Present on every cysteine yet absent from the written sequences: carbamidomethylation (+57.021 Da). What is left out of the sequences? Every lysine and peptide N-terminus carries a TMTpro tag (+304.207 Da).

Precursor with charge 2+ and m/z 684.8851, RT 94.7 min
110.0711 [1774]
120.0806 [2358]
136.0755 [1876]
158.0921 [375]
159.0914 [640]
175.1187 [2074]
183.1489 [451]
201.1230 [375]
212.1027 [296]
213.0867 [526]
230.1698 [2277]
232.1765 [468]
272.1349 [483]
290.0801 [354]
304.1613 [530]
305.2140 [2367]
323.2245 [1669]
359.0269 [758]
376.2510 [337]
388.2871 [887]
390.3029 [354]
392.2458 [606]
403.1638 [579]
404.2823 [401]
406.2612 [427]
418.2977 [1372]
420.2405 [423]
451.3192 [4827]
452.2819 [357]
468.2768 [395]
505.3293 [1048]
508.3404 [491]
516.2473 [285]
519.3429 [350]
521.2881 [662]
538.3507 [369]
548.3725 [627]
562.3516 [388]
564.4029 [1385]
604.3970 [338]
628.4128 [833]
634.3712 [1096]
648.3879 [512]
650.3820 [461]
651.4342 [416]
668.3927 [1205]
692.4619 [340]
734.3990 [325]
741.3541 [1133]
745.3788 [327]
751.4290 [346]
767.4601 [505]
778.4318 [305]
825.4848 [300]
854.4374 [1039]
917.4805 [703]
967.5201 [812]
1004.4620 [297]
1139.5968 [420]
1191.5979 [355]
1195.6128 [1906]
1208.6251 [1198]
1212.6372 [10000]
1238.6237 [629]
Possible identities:
1. FCELLINR, 98%
Modifications: only the fixed ones | Molecular formula: C55[13C]7H102N14[15N]2O16S | Theoretical neutral mass: 1367.7556 Da | Intensity explained: 20% | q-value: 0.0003 | Precursor neutral mass: 1367.756 Da | Order not shown by the fragments: C2-E3, I6-N7
Ions assigned: 305.2140 = whole tag | 120.0806 = immonium F | 175.1187 = y1 | 741.3541 = b3 | 854.4374 = b4 | 628.4128 = y5 | 967.5201 = b5 | 917.4805 = y7 | 272.1349 = y2-NH3 | 158.0921 = y1-NH3 | 452.2819 = b1

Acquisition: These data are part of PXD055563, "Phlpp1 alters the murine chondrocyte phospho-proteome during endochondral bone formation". The biological source of the sample is Mus musculus. Recorded for this sample: material: chondrocytes; extract: total protein (unenriched); fraction: 01. The digestion used trypsin. For these measurements the instrument was Orbitrap Fusion Lumos.